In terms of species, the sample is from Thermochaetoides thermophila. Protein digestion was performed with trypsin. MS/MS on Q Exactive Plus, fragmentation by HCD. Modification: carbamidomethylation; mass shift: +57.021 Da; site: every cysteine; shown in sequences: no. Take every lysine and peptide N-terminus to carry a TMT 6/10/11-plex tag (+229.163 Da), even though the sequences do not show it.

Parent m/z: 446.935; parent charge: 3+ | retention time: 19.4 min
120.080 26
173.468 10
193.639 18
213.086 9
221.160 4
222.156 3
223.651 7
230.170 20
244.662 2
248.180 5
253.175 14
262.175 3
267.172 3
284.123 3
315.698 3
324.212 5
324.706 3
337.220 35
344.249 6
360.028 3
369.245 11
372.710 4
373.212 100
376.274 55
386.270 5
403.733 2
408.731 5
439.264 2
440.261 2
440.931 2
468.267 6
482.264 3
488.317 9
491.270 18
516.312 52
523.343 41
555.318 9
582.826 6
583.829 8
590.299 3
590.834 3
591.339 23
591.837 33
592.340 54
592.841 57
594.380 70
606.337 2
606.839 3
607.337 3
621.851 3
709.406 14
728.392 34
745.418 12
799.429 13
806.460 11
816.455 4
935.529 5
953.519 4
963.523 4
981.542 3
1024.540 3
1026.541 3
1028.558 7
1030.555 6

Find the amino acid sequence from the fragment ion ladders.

Precursor m/z = 446.935, charge = 3+, neutral mass = 1337.783 Da.

With water plus a proton (19.018) as the starting point, the y ladder from the C-terminus reads:
y1 376.274: +357.256 = K(+229.16)
y2 523.343: +147.069 = F
y3 594.380: +71.037 = A
y4 709.406: +115.026 = D
y5 806.460: +97.054 = P
y6 953.519: +147.059 = F
Subtract the last y ion from the whole peptide (MH+): 385.27 = R with the terminal +229.16

Reading the b ions from the N-terminus, with a proton (1.007) as the start:
b1 386.270: +385.263 = R with the terminal +229.16
b(n) 745.418: +359.148 = a gap, left open
b(n) 816.455: +71.037 = A
b(n) 963.523: +147.068 = F
Delta (MH+ - H2O - last b): 357.26 = K(+229.16)

RFPDAFK matches; calculated mass 1337.786 Da.

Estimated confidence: 0.99
Fragment assignments: b4(2+) 373.21 | y3 594.38 | y1 376.27 | b2-NH3 516.31 | y2 523.34 | b4-NH3 728.39 | immonium F 120.08 | whole tag 230.17 | b1(2+) 193.64 | y4 709.41 | b5-NH3 799.43 | b4 745.42 | y5 806.46 | int(PD) 213.09 | a6 935.53 | b1 386.27 | b5(2+) 408.73 | b6 963.52 | b5 816.46 | y6 953.52 | y2(2+) 262.18 | b2(2+) 267.17 | b6(2+) 482.26 | int(PDA) 284.12 | b3(2+) 315.70 | y5(2+) 403.73 | parent-H2O(3+) 440.93